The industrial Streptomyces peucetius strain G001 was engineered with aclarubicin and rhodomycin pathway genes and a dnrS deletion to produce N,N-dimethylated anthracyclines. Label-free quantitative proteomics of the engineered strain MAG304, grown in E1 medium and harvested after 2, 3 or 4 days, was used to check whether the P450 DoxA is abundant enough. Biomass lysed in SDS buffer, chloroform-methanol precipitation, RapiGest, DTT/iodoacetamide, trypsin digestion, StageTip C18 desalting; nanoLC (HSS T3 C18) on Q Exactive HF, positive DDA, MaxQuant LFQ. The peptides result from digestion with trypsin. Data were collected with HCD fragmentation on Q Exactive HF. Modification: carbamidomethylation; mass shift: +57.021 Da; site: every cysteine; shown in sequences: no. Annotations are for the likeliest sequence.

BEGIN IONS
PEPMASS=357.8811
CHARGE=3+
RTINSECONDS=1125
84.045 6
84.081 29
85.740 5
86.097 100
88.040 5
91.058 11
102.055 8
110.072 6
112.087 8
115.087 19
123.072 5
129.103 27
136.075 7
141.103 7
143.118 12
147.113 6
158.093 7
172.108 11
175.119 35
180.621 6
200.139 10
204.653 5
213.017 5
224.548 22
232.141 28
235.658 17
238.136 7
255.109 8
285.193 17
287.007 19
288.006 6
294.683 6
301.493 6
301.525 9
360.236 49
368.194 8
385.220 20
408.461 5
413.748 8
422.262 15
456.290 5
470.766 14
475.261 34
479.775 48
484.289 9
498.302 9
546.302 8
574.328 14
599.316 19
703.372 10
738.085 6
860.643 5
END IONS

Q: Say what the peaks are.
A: 175.119 is y1 +R, 232.141 is y2 +G, 360.236 is y3 +K, 180.621 is y3++, 475.261 is y4 +D, 238.136 is y4++, 574.328 is y5 +V, 422.262 is y7++ +RL, 479.775 is y8++ +D, 385.220 is b3 +LDR, 498.302 is b4 +L, 158.093 is y1-NH3, 172.108 is y3-NH3++, 413.748 is y7-NH3++, 470.766 is y8-H2O++, 368.194 is b3-NH3, 484.289 is int. DRLV, 84.081 is immonium K-NH3, 86.097 is immonium L/I, 88.040 is immonium D, 112.087 is immonium R-NH3

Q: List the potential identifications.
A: LDRLVDKGR 0.99